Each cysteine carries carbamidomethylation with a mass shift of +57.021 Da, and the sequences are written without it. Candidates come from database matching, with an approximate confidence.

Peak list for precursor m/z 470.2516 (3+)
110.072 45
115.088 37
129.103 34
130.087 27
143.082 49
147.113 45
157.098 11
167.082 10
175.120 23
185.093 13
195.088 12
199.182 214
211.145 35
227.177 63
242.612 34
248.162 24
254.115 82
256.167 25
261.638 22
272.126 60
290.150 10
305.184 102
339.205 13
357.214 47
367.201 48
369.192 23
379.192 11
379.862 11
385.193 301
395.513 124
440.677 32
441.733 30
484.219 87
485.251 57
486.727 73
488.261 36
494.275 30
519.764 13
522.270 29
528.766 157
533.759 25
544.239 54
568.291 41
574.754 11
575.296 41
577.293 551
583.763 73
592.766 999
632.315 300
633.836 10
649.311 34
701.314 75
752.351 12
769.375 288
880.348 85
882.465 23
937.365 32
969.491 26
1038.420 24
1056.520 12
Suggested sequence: AAIPSSIHGSANQR, probability 99%
Mods: none
Elemental formula: C58H97N21O20
Theoretical neutral mass: 1407.7219 Da
Explained intensity: 48%
Bond coverage: 10 of 13
From protein: V-set and transmembrane domain-containing protein 2A (VSTM2A, Q8TAG5)
Species: Homo sapiens
Explained peaks:
577.293  y11++
385.193  y7++
632.315  y6
769.375  y7
528.766  y10++
254.115  int. PSS-H2O
272.126  int. PSS
485.251  y9++
143.082  b2
110.072  imm(H)
568.291  y11-H2O++
575.296  y5
115.088  a2
488.261  y4
211.145  int. IP
441.733  y8++
522.270  int. PSSIH
969.491  y9
256.167  b3
175.120  y1
882.465  y8
519.764  y10-H2O++
185.093  int. PS
195.088  int. HG
1056.520  y10
752.351  y7-NH3
157.098  int. PS-CO
633.836  y12++
167.082  int. PS-H2O

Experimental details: The biological material was derived from Homo sapiens. Fragmentation method: HCD.